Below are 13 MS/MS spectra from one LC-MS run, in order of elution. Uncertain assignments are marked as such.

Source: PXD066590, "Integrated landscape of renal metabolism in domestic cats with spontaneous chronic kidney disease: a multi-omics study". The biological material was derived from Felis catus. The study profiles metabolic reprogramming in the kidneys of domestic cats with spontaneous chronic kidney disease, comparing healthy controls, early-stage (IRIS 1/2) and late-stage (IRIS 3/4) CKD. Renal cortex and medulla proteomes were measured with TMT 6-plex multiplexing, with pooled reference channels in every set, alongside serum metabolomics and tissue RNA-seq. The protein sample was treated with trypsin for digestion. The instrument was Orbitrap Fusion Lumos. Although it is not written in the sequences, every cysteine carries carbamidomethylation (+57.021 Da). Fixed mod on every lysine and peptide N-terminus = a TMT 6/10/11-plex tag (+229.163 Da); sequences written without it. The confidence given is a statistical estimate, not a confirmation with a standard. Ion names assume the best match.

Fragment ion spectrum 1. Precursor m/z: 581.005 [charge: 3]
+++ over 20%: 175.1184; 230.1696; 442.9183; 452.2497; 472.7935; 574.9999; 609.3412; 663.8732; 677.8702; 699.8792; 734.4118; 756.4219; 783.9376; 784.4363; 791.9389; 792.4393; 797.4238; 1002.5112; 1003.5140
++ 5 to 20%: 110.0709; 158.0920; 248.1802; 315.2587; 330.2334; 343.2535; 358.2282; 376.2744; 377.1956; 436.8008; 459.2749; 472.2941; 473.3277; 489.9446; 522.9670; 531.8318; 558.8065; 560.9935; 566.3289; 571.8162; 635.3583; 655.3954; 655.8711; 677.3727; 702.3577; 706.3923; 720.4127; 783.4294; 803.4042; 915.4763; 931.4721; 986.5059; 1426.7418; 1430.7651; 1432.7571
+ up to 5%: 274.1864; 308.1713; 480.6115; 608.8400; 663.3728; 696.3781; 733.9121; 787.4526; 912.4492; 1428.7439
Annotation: 110.0709 = immonium H, 158.0920 = y1-NH3, 175.1184 = y1, 230.1696 = whole tag, 274.1864 = y2, 308.1713 = internal GHL, 315.2587 = a1, 343.2535 = b1, 472.2941 = b2, 472.7935 = b4(2+), 574.9999 = p-H2O(3+), 609.3412 = b7(2+), 635.3583 = y9(2+), 677.8702 = b8(2+), 696.3781 = y6, 699.8792 = y10(2+), 734.4118 = b9(2+), 797.4238 = y7, 912.4492 = y8
Rank 1: IEKDTDGHLVR - 0.99
Modifications: only the fixed ones; Explained intensity: 42%

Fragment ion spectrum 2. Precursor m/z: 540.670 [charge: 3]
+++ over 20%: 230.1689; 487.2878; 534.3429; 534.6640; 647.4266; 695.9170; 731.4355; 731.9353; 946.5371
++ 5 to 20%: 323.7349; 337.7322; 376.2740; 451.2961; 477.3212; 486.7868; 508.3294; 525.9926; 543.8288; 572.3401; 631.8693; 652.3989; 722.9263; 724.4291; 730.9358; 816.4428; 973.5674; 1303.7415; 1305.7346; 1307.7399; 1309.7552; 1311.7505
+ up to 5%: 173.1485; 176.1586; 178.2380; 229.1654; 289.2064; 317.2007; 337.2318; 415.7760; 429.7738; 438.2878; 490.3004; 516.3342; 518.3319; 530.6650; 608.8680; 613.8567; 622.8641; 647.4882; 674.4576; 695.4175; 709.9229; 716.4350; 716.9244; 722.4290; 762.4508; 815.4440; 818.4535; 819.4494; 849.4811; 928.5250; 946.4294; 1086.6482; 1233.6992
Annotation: 230.1689 = whole tag, 289.2064 = a1, 317.2007 = b1, 337.7322 = b2(2+), 376.2740 = y1, 429.7738 = b4(2+), 477.3212 = y2, 487.2878 = b5(2+), 516.3342 = y3-H2O, 534.3429 = y3, 534.6640 = p-H2O(3+), 543.8288 = b6(2+), 572.3401 = b7(2+), 613.8567 = b8-H2O(2+), 622.8641 = b8(2+), 647.4266 = y4, 652.3989 = y8(2+), 674.4576 = b2, 762.4508 = y5, 849.4811 = y6, 928.5250 = y7-H2O, 946.5371 = y7, 973.5674 = b5, 1086.6482 = b6
Rank 1: SKPSDLGTK - 0.99
Modifications: only the fixed ones; Explained intensity: 48%

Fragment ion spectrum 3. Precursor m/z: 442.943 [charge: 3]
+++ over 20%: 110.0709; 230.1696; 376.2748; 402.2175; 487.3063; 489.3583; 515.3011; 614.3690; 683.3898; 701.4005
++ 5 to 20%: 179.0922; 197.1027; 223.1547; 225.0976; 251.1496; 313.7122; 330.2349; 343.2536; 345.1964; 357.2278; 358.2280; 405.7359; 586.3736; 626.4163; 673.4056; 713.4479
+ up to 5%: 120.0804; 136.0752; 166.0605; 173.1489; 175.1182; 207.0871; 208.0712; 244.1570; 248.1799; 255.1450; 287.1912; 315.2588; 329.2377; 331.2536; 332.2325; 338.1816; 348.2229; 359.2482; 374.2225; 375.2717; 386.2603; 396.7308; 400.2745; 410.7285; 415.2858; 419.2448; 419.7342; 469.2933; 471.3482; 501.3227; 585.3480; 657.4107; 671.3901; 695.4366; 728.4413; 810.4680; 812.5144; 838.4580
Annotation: -
Rank 1: no peptide assigned

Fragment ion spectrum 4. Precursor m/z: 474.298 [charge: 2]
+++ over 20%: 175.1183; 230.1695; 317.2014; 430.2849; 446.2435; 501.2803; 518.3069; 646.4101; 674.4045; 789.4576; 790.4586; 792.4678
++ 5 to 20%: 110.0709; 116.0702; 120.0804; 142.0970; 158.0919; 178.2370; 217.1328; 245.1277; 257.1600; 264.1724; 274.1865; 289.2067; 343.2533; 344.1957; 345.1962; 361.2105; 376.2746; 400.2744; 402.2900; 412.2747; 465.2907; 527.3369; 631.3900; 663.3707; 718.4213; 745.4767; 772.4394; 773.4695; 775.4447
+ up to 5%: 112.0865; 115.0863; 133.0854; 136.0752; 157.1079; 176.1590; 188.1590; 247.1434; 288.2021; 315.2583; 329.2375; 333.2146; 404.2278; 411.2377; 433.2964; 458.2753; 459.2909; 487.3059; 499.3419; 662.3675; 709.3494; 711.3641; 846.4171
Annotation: -
Rank 1: no peptide assigned

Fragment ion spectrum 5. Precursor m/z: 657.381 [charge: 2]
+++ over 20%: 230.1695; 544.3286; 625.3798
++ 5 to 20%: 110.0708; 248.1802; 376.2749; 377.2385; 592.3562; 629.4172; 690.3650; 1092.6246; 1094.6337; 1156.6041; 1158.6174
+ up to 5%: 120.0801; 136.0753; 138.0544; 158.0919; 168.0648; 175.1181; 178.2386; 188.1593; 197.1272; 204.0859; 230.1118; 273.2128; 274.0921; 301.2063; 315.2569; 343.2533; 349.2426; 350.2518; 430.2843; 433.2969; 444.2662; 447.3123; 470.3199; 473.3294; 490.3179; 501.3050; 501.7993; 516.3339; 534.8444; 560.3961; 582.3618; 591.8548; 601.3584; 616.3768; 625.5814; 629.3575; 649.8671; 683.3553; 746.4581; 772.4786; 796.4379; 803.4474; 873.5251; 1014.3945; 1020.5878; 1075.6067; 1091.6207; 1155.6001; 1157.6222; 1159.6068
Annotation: -
Rank 1: unassigned

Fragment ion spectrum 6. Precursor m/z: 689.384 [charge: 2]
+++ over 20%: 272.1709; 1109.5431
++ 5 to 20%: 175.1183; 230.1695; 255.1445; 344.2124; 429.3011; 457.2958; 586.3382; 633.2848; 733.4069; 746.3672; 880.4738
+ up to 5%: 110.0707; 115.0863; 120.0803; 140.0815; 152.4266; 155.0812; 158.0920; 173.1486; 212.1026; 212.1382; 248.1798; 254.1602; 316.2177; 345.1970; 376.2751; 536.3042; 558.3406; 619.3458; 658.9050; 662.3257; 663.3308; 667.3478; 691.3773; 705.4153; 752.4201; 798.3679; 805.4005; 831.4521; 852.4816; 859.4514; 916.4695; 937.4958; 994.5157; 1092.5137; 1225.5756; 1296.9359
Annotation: -
Rank 1: no reliable match

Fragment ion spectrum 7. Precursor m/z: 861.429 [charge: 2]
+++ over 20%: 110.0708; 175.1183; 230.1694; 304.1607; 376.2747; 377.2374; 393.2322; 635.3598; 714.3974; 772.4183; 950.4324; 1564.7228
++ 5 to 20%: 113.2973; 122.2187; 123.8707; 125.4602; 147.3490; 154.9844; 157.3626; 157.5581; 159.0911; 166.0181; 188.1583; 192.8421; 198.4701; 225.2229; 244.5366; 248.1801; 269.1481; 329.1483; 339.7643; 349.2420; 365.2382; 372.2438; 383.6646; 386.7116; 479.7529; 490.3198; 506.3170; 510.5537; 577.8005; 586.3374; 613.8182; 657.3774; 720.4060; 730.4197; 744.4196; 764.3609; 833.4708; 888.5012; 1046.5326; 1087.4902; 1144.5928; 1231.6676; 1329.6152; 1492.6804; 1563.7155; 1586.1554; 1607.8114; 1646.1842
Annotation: 110.0708 = immonium H, 159.0911 = immonium W, 175.1183 = y1, 230.1694 = whole tag, 304.1607 = y2, 365.2382 = a1, 393.2322 = b1, 479.7529 = b5(2+), 506.3170 = b2, 635.3598 = b3, 744.4196 = a4, 764.3609 = y6, 772.4183 = b4, 950.4324 = y7, 1087.4902 = y8, 1329.6152 = y10
Rank 1: YLEHWLSMEER - 0.99
Modifications: only the fixed ones; Explained intensity: 45%

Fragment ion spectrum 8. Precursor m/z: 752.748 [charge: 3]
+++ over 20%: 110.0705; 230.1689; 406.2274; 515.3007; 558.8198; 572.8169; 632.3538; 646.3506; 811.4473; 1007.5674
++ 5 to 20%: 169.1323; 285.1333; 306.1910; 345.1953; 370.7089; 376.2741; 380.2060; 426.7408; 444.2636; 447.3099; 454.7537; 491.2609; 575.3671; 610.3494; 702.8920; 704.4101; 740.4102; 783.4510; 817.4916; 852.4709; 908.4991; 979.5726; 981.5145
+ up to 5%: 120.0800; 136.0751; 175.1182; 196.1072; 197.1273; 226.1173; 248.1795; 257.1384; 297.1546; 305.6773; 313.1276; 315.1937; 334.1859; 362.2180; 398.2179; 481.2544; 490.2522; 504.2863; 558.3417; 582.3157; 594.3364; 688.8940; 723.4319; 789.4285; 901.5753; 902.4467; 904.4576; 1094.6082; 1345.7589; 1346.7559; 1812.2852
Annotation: -
Rank 1: not identified
Seems to contain ions of: HATALEELSEQLEQAK, charge 3, m/z 752.41; its peaks: 376.2741 = y1, 447.3099 = y2, 575.3671 = y3, 610.3494 = b4, 704.4101 = y4, 723.4319 = b5, 981.5145 = b7, 1094.6082 = b8

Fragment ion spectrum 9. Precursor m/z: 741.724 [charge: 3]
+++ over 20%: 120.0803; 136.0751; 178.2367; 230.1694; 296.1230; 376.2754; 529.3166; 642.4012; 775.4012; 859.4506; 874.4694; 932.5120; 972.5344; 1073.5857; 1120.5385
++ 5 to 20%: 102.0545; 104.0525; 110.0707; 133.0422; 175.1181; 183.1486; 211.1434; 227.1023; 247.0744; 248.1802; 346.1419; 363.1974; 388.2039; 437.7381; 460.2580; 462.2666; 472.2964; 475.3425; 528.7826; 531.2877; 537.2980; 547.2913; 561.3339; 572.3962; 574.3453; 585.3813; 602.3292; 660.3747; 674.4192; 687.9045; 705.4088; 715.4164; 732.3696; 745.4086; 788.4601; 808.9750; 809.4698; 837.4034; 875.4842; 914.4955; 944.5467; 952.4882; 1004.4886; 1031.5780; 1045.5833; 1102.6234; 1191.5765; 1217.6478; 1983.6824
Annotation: -
Rank 1: not identified

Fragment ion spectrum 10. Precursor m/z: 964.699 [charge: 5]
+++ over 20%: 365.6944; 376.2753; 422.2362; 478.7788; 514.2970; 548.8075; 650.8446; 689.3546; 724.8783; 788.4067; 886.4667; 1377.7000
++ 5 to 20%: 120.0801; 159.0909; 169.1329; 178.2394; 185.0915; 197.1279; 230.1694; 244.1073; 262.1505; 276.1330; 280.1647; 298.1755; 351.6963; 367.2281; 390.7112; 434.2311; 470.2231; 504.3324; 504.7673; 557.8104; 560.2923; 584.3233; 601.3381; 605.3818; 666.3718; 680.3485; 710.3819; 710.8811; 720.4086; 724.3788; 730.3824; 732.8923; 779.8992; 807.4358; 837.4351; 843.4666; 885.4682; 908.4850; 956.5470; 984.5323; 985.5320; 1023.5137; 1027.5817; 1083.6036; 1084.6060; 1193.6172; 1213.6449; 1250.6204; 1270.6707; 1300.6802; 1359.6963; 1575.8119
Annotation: 120.0801 = immonium F, 159.0909 = immonium W, 169.1329 = internal PV-CO, 185.0915 = internal PS, 197.1279 = internal PV, 230.1694 = whole tag, 244.1073 = internal GW, 276.1330 = internal FQ, 280.1647 = internal PSI-H2O, 298.1755 = internal PSI, 365.6944 = b4(2+), 367.2281 = b1, 376.2753 = y1, 422.2362 = b5(2+), 434.2311 = b10(3+), 470.2231 = internal PSGLD, 478.7788 = b6(2+), 504.3324 = y2, 514.2970 = b7(2+), 548.8075 = b8-H2O(2+), 557.8104 = b8(2+), 560.2923 = y8-NH3(2+), 584.3233 = b9-H2O(2+), 601.3381 = b3, 605.3818 = y3, 650.8446 = b10(2+), 680.3485 = y11-H2O(2+), 689.3546 = y11(2+), 720.4086 = y4, 724.3788 = b11(2+), 724.8783 = b11(2+) isotope, 730.3824 = b4, 779.8992 = b12-NH3(2+), 788.4067 = b12(2+), 807.4358 = y5, 843.4666 = b5, 886.4667 = b14(2+), 908.4850 = y6, 956.5470 = b6, 1023.5137 = y7, 1027.5817 = b7, 1193.6172 = y9, 1300.6802 = b10, 1359.6963 = y11-H2O, 1377.7000 = y11, 1575.8119 = b12
Rank 1: HPHELLASADFQPVPSIIGVNNDEYGWLIPSGLDTSDTQK - 0.99
Modifications: only the fixed ones; Explained intensity: 81%

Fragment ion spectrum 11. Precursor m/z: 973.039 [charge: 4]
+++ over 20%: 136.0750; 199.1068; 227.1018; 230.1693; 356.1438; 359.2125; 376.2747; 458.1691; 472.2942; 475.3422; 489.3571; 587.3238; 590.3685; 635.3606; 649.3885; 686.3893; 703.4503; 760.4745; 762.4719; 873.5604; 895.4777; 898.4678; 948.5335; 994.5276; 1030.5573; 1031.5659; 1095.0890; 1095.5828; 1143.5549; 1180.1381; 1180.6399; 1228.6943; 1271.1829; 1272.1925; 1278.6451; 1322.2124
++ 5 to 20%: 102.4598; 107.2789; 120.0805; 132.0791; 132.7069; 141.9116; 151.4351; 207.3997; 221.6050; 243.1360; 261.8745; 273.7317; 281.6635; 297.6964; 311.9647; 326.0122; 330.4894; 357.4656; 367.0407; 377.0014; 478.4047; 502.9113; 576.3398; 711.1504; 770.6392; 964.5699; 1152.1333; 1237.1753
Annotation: -
Rank 1: unidentified

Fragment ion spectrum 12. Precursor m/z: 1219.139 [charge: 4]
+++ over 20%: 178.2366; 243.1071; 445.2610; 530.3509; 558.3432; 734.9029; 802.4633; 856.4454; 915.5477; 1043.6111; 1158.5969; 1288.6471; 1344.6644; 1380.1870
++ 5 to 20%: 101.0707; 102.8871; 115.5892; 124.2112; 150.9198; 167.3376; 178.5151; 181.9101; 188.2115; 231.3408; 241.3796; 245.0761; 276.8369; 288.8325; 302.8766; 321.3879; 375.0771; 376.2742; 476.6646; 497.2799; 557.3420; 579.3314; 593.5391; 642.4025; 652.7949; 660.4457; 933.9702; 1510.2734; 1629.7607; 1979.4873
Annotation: -
Rank 1: no confident match

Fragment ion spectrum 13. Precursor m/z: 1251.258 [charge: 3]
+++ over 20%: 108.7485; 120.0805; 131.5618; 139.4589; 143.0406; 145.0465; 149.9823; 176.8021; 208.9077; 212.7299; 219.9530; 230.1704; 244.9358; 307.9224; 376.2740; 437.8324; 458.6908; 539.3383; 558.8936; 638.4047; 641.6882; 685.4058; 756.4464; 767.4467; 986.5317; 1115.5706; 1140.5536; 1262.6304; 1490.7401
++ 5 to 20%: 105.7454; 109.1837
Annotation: -
Rank 1: no confident match